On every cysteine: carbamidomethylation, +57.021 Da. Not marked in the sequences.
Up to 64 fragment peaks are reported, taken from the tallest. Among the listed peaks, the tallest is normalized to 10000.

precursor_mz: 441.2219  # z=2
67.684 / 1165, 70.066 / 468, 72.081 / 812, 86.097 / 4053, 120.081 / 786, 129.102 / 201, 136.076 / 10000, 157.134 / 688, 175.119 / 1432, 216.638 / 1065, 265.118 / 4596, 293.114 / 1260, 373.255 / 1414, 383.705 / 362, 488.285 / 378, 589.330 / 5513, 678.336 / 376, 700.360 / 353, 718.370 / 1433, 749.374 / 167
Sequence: YETDVVR
Conf.: almost certain
Mods: none | Molecular formula: C38H60N10O14 | Calculated monoisotopic mass: 880.4290 Da | Mass error: +0.2 ppm | Share of listed intensity explained: 74% | Bond coverage: 5 of 6 | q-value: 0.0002 | From protein: Proline--tRNA ligase (proS, Q88NK2) | Protein positions: 481-487 | Organism: Pseudomonas putida | Precursor neutral mass: 880.429 Da | Stretches of unproven order: none
Peaks accounted for:
72.081 immonium V
136.076 immonium Y
175.119 y1
265.118 a2
293.114 b2
373.255 y3
488.285 y4
589.330 y5
700.360 y6-H2O
718.370 y6

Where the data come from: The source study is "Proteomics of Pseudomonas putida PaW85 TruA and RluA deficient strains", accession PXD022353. The sample is from Pseudomonas putida KT2440. Sample conditions: strain: PaW85 (KT2440 isogenic); material: whole cells; genotype: wild type; medium: M9 glucose + casamino acids; time: mid-log phase. Digestion: trypsin. Note that the instrument was LTQ Orbitrap XL.